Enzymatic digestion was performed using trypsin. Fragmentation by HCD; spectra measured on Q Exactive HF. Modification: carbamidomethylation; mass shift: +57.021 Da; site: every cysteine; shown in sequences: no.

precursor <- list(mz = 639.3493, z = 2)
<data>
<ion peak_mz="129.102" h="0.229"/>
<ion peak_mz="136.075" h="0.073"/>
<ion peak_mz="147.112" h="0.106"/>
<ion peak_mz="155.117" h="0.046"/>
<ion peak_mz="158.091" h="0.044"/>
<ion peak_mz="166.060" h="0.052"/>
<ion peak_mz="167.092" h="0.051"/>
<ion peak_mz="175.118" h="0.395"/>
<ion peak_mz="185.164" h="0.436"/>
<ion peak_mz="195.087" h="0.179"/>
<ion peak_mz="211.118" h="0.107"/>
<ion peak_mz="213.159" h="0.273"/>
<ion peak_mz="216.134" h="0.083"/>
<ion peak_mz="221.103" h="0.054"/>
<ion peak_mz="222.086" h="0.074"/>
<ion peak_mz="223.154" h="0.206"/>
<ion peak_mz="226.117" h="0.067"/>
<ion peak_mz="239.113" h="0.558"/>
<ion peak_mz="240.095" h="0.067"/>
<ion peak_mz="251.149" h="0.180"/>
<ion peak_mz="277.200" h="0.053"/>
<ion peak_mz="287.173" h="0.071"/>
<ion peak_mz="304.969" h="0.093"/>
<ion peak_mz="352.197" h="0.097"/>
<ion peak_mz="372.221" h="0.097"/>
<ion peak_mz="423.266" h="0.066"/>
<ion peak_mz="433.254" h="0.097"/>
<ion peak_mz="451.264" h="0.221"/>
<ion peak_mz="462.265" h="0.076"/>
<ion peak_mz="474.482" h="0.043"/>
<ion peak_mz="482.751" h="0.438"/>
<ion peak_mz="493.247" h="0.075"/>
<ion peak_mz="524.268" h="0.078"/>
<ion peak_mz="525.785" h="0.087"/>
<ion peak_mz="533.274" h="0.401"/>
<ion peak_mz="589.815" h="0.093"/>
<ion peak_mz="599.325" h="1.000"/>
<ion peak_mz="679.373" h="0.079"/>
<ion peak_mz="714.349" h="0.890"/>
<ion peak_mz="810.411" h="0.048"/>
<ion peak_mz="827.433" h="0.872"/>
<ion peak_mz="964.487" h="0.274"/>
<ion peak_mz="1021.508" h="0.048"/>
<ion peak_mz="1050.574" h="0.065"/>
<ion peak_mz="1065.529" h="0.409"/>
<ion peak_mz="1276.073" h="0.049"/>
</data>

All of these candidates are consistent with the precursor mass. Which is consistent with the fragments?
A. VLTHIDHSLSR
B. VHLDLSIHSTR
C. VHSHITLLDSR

The answer is A.

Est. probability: 0.99
Assignments:
158.091: y1-NH3+
175.118: y1+
185.164: a2+
211.118: internal TH-CO
213.159: b2+
221.103: internal TH-H2O
223.154: internal HI-CO
239.113: internal TH
251.149: internal HI
352.197: internal LTH
433.254: b4-H2O+
451.264: b4+
462.265: y4+
482.751: y8++
524.268: y9-H2O++
533.274: y9++
589.815: y10++
599.325: y5+
679.373: b6+
714.349: y6+
810.411: y7-NH3+
827.433: y7+
964.487: y8+
1065.529: y9+